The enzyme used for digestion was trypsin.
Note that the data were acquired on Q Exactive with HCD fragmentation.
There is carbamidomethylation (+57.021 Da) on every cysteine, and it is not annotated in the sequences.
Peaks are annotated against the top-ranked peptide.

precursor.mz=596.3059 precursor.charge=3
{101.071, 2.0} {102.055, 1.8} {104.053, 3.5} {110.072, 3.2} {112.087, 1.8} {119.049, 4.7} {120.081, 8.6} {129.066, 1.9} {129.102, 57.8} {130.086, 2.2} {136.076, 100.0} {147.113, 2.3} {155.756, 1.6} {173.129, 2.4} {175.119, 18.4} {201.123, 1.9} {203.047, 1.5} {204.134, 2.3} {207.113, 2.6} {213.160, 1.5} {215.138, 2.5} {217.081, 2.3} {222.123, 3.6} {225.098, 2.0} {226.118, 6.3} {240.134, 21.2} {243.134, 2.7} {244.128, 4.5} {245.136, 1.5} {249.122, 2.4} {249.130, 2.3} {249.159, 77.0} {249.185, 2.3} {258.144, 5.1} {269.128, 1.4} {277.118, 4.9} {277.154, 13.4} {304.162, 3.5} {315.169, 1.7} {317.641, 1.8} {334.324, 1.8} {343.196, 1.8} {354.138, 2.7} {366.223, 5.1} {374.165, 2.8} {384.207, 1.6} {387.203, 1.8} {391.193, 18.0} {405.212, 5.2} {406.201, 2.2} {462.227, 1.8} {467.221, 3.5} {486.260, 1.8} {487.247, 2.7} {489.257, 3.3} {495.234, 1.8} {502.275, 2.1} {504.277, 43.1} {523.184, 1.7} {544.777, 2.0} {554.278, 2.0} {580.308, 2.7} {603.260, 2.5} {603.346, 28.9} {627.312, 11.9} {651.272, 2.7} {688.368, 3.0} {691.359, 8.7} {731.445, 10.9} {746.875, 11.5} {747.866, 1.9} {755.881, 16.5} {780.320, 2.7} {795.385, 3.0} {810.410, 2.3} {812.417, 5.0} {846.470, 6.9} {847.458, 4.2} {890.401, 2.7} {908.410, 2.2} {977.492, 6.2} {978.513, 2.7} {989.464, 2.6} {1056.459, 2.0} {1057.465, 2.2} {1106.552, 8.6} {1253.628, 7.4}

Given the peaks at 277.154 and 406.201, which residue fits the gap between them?
A gap of 129.047 fits glutamate (E), residue mass 129.043.

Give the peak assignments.
175.119 is y1 +R, 304.162 is y2 +E, 391.193 is y3 +S, 504.277 is y4 +L, 603.346 is y5 +V, 731.445 is y6 +K, 366.223 is y6(2+), 846.470 is y7 +D, 489.257 is y8(2+) +M, 1106.552 is y9 +E, 1253.628 is y10 +F, 627.312 is y10(2+), 691.359 is y11(2+) +K, 755.881 is y12(2+) +E, 812.417 is y13(2+) +I, 277.154 is b2 +YI, 406.201 is b3 +E, 810.410 is b6 +KFE, 1056.459 is b8 +MD, 374.165 is y3-NH3, 487.247 is y4-NH3, 244.128 is y4-NH3(2+), 544.777 is y9-H2O(2+), 746.875 is y12-H2O(2+), 249.159 is a2, 173.129 is int. LS-CO, 201.123 is int. LS, 213.160 is int. VL, 215.138 is int. IE-CO, 217.081 is int. SE, 240.134 is int. EK-H2O, 243.134 is int. IE, 249.122 is int. FE-CO, 258.144 is int. EK, 277.118 is int. FE, 343.196 is int. DKV, 387.203 is int. EKF-H2O, 405.212 is int. EKF, 523.184 is int. FEMD, 102.055 is Imm-E, 104.053 is Imm-M, 112.087 is Imm-R-NH3, 120.081 is Imm-F, 136.076 is Imm-Y, 1057.465 is b8 isotope

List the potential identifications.
1. YIEKFEMDKVLSER [0.99]